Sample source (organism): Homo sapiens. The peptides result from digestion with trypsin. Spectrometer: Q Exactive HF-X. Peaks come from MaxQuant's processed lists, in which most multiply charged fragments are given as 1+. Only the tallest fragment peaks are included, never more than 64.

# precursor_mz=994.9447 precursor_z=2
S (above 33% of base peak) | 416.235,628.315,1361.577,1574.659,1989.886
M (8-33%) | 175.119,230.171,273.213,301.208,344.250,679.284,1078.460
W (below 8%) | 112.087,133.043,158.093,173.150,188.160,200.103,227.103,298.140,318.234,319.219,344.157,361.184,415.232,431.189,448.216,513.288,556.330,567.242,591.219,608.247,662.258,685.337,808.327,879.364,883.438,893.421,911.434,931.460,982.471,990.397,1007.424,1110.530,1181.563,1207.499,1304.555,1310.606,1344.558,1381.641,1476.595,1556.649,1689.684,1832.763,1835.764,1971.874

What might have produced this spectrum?
[TMT6plex]-ADPDGPEAQAEAC[Carbamidomethyl]SGER
ID confidence: confident, 99%
Not ruled out: none

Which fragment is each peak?
y1 at 175.12 | y3 at 361.18 | y4 at 448.22 | y5 at 608.25 | y6 at 679.28 | y7 at 808.33 | y8 at 879.36 | y9 at 1007.42 | y10 at 1078.46 | y11 at 1207.50 | y12 at 1304.56 | y13 at 1361.58 | y14 at 1476.60 | b1 at 301.21 | b2 at 416.24 | b3 at 513.29 | b4 at 628.32 | b5 at 685.34 | b7 at 911.43 | b8 at 982.47 | b9 at 1110.53 | b10 at 1181.56 | b11 at 1310.61 | b12 at 1381.64 | y1-NH3 at 158.09 | y3-NH3 at 344.16 | y4-NH3 at 431.19 | y5-NH3 at 591.22 | y6-NH3 at 662.26 | y9-NH3 at 990.40 | y13-NH3 at 1344.56 | b7-H2O at 893.42 | a1 at 273.21 | a7 at 883.44 | int AQ at 200.10 | int PE at 227.10 | int PEA at 298.14 | int PDGPEA at 567.24 | immonium R-NH3 at 112.09 | immonium C(cam) at 133.04 | intact tag at 230.17

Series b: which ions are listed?
b1, b2, b3, b4, b5, b7, b8, b9, b10, b11 and b12.

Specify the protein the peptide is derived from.
H/ACA ribonucleoprotein complex subunit 2 (NHP2, Q9NX24), residues 6 to 22.

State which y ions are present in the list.
y1, y3, y4, y5, y6, y7, y8, y9, y10, y11, y12, y13 and y14.

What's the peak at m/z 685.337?
The ion at m/z 685.337 is b5, corresponding to the first 5 residues (ADPDG), charge 1+.